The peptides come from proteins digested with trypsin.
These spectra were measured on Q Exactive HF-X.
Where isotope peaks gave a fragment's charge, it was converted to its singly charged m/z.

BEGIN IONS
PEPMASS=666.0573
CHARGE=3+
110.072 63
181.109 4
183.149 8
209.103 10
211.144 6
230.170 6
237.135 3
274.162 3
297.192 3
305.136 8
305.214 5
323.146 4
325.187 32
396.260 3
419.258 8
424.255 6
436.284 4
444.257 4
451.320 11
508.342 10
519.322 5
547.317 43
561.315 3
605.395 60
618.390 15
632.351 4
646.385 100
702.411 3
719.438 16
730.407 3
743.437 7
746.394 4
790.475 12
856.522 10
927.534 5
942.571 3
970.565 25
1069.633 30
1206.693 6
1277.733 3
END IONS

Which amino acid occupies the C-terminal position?
Lysine, i.e. K.

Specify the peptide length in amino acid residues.
It has 13 residues.

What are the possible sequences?
1) (tmtpro)-NQVPINVHANPGK(tmtpro): 99%

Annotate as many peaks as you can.
| m/z | ion |
|---|---|
| 451.320 | y1 |
| 508.342 | y2 |
| 605.395 | y3 |
| 719.438 | y4 |
| 790.475 | y5 |
| 927.534 | y6 |
| 419.258 | b1 |
| 547.317 | b2 |
| 646.385 | b3 |
| 743.437 | b4 |
| 856.522 | b5 |
| 970.565 | b6 |
| 1069.633 | b7 |
| 1206.693 | b8 |
| 1277.733 | b9 |
| 702.411 | y4-NH3 |
| 519.322 | a2 |
| 618.390 | a3 |
| 942.571 | a6 |
| 181.109 | int(HA-CO) |
| 183.149 | int(PI-CO) |
| 209.103 | int(HA) |
| 211.144 | int(PI) |
| 237.135 | int(VH) |
| 323.146 | int(HAN) |
| 325.187 | int(QVP) |
| 424.255 | int(VPIN) |
| 561.315 | int(PINVH) |
| 632.351 | int(PINVHA) |
| 110.072 | imm H |
| 305.214 | cleaved tag |

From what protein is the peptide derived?
Myomesin-1 (MYOM1, P52179), residues 313 to 325.

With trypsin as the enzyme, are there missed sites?
No, none.